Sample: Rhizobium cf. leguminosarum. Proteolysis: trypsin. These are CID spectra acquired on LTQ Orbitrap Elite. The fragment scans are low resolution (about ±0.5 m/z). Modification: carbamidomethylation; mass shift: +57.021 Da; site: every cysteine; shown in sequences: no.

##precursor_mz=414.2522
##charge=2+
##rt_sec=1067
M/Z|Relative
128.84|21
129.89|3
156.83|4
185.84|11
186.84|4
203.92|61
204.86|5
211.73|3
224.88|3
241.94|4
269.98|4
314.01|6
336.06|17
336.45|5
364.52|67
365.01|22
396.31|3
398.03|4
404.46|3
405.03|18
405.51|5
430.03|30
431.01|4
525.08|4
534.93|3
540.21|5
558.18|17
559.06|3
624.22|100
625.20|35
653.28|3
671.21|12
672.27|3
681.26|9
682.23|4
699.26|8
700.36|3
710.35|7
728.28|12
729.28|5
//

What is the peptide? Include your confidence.
VGLKPEGK 0.99

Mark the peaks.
{"a(2) or y(1)-H2O": 128.84, "b(2)": 156.83, "y(2)": 203.92, "a(3)": 241.94, "b(3)": 269.98, "y(6)++": 336.06, "y(7)++": 364.52, "b(4)": 398.03, "p-H2O++": 405.03, "y(4)": 430.03, "y(4) isotope": 431.01, "y(5)-H2O": 540.21, "y(5)": 558.18, "y(5) isotope": 559.06, "b(6)": 624.22, "b(6) isotope": 625.20, "y(6)": 671.21, "y(6) isotope": 672.27, "b(7)": 681.26, "b(7) isotope": 682.23, "y(7)-H2O": 710.35, "y(7)": 728.28, "y(7) isotope": 729.28}

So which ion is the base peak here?
mz=624.22; ion=b(6); description=the first 6 residues (VGLKPE), charge 1+

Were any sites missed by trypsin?
Zero.

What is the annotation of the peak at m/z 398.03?
At m/z 398.03: b(4), corresponding to the first 4 residues (VGLK), charge 1+.